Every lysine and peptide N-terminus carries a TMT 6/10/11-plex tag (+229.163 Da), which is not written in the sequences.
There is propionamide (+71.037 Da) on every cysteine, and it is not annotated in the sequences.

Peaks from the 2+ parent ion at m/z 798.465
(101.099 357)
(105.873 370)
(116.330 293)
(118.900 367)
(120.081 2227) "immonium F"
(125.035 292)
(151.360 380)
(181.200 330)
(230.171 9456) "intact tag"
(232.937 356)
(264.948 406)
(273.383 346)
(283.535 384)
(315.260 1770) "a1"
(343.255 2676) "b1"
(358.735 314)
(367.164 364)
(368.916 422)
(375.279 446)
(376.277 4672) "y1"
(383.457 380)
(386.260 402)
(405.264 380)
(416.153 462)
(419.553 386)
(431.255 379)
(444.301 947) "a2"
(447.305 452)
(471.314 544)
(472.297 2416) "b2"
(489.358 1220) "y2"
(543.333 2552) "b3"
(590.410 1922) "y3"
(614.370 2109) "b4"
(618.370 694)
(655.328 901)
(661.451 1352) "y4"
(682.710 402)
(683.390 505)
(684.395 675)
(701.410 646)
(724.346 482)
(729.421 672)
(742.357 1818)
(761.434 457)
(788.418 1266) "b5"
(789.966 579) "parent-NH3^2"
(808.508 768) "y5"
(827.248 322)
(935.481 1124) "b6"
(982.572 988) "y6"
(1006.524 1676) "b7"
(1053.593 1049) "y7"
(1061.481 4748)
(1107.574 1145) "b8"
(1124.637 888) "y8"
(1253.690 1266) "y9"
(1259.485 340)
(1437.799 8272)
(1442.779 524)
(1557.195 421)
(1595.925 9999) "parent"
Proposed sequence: IEAACFATIK (prob. 0.99)
Elemental formula: C67[13C]8H124N14[15N]2O19S | Theoretical neutral mass: 1594.9158 Da | Explained intensity: 64% | Bonds covered: 9 of 9 | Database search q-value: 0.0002 | Stretches of unproven order: none

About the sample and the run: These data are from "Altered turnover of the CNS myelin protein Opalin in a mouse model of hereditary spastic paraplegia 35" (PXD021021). This sample is of Mus musculus origin. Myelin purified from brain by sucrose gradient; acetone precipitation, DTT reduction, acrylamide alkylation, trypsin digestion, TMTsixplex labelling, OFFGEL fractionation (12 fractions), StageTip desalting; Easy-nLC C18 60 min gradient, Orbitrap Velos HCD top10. The proteins had been digested by trypsin. Instrument used: LTQ Orbitrap Velos. Fragments with a clear isotope pattern were recalculated as singly charged ions.